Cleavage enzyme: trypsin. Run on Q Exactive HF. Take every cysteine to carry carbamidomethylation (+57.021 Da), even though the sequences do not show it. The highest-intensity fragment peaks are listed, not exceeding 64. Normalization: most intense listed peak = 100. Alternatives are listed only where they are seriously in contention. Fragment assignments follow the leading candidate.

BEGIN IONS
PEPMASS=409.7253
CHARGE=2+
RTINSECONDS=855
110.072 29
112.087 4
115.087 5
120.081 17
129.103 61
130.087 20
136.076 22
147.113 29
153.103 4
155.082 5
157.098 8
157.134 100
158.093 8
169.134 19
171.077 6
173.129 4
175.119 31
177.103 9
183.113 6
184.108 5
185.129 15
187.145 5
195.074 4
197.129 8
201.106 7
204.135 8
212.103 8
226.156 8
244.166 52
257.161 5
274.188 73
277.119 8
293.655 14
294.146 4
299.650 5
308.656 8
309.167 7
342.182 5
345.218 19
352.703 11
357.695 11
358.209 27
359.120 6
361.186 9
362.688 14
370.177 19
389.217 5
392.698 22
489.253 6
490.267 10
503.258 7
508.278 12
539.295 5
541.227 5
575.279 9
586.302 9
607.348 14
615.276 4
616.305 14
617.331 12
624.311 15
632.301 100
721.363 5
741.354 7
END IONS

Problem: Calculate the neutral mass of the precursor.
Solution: 817.436 Da; that is (m/z − 1.00728) times 2.

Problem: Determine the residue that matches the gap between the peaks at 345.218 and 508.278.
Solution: They sit 163.060 apart, and that matches tyrosine (Y) (residue mass 163.063).

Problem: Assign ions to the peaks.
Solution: 147.11 [y1 +K]; 244.17 [y2 +P]; 345.22 [y3 +T]; 508.28 [y4 +Y]; 607.35 [y5 +V]; 352.70 [y6++ +P]; 212.10 [b2 +NP]; 575.28 [b5 +VYT]; 129.10 [y1-H2O]; 130.09 [y1-NH3]; 226.16 [y2-H2O]; 490.27 [y4-H2O]; 195.07 [b2-NH3]; 294.15 [b3-NH3]; 184.11 [a2]; 136.08 [immonium Y]

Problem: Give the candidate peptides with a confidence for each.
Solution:
* NPVYTPK [0.99]